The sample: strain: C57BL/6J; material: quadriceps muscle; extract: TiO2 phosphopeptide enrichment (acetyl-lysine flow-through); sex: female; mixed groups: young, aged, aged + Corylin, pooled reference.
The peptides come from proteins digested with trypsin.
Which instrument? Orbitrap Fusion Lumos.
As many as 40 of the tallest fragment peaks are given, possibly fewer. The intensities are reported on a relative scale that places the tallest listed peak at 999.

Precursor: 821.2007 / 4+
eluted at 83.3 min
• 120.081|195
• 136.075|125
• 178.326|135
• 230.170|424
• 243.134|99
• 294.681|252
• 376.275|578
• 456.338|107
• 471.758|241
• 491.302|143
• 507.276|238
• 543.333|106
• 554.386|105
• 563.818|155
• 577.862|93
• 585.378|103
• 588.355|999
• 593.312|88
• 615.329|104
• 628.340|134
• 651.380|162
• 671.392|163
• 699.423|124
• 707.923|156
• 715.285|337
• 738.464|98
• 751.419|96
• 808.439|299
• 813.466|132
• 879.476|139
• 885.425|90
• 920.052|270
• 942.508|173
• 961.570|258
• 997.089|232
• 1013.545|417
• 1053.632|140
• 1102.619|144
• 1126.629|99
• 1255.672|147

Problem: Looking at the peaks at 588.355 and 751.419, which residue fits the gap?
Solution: The gap equals 163.064 and corresponds to tyrosine (Y), which has a residue mass of 163.063.

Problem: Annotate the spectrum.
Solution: 376.275 (y1 +K[TMT6plex]); 491.302 (y2 +D); 588.355 (y3 +P); 294.681 (y3 2+); 751.419 (y4 +Y); 808.439 (y5 +G); 879.476 (y6 +A); 456.338 (b2 +[TMT6plex]-IL); 585.378 (b3 +E); 699.423 (b4 +N); 813.466 (b5 +N); 942.508 (b6 +E); 1013.545 (b7 +A); 1126.629 (b8 +L); 1255.672 (b9 +E); 920.052 (b12 2+ +LLK[TMT6plex]); 1102.619 (b15 2+ +T[Phospho]AI); 961.570 (b13-H3PO4 2+); 997.089 (b14-H3PO4 2+); 1053.632 (b15-H3PO4 2+); 243.134 (LE internal); 136.075 (immonium Y); 230.170 (intact tag)

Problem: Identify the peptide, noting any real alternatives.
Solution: [TMT6plex]-ILENNEALELLK[TMT6plex]T[Phospho]AIQAAGYPDK[TMT6plex]
Probability: 0.99